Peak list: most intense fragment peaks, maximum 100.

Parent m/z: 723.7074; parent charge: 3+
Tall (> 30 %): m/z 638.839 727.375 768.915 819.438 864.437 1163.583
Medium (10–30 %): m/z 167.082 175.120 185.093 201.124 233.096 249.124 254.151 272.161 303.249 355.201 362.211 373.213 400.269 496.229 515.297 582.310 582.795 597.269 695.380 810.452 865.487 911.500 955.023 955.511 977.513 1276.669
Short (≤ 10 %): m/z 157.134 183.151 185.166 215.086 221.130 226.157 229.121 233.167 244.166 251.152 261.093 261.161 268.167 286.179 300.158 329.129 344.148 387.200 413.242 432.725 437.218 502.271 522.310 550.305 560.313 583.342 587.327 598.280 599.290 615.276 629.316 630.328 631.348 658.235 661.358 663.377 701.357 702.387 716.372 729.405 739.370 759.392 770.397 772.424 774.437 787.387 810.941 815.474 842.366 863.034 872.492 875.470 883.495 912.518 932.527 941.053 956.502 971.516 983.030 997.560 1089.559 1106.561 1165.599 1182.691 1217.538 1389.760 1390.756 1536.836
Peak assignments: y2 +PK = 244.166, y3 +R = 400.269, y4 +D = 515.297, y5 +D = 630.328, y6 +P = 727.375, y7 +H = 864.437, y7^2 = 432.725, y8 +L = 977.513, y9 +E = 1106.561, y10 +G = 1163.583, y11 +I = 1276.669, y11^2 = 638.839, y12 +I = 1389.760, y12^2 = 695.380, y13 +F = 1536.836, y13^2 = 768.915, y14^2 +T = 819.438, y15^2 +K[+56.0262] = 911.500, y16^2 +S = 955.023, b2 +EM = 261.093, b13^2 = 770.397, y2-18 = 226.157, b5-18 = 615.276, a2 = 233.096, int TF-28 = 221.130, int FI-28 = 233.167, int TF = 249.124, int LH = 251.152, int SK[+56.0262]-18 = 254.151, int FI = 261.161, int K[+56.0262]T-18 = 268.167, int SK[+56.0262] = 272.161, int K[+56.0262]T = 286.179, int IGE = 300.158, int TFI = 362.211, int IIGE = 413.242, int GELH = 437.218, y12 13C = 1390.756
Top hit: EMSK[+56.0262]TFIIGELHPDDRPK (confidence 0.90)
PTMs: propionylation on K4 | Molecular formula: C96H153N25O30S | Theoretical neutral mass: 2168.0936 Da | Bond coverage: 15 of 17 | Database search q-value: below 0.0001 | From protein: Cytochrome b5 (CYB5A, P00167) | Protein positions: 74-91 | Taxon: Homo sapiens

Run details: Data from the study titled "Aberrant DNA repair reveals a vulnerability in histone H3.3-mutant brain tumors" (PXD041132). This sample is of Homo sapiens origin. Recorded for this sample: strain: U2OS; material: cells (histone gel bands from total extract). Digest: trypsin. Acquisition details: instrument Q Exactive HF, fragmentation HCD.